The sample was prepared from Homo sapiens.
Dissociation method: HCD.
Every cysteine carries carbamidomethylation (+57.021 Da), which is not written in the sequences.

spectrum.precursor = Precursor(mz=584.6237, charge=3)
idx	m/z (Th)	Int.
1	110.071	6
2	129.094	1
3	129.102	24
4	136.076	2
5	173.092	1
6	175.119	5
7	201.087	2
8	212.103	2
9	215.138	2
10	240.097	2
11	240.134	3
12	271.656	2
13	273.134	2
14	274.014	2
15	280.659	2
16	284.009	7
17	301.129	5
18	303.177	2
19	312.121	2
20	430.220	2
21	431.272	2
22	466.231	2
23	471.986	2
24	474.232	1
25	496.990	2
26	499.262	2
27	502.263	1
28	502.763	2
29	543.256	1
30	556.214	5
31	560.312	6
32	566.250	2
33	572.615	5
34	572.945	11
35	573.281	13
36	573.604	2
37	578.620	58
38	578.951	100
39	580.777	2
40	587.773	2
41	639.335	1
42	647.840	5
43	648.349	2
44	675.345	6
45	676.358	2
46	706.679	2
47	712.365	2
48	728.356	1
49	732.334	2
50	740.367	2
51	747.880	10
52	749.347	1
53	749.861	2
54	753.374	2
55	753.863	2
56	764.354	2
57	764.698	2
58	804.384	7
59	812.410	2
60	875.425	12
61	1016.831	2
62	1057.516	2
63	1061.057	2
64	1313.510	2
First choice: QEAEKYKAEDEKQR
Assignment confidence: 99%
Precursor mass error: +0.4 ppm
Protein's organism: Homo sapiens
Neutral mass: 1750.849 Da
Peak annotations: 175.119 -> y1 | 303.177 -> y2 | 431.272 -> y3 | 560.312 -> y4 | 280.659 -> y4^2 | 675.345 -> y5 | 804.384 -> y6 | 875.425 -> y7 | 502.263 -> y8^2 | 647.840 -> y10^2 | 712.365 -> y11^2 | 747.880 -> y12^2 | 812.410 -> y13^2 | 749.347 -> b6 | 271.656 -> y4-H2O^2 | 639.335 -> y10-NH3^2 | 240.097 -> b2-H2O | 312.121 -> b3-NH3 | 430.220 -> b7-H2O^2 | 466.231 -> b8-NH3^2 | 587.773 -> b10-H2O^2 | 578.620 -> parent-H2O^3 | 578.951 -> parent-NH3^3 | 173.092 -> int. EA-CO | 201.087 -> int. EA | 136.076 -> imm Y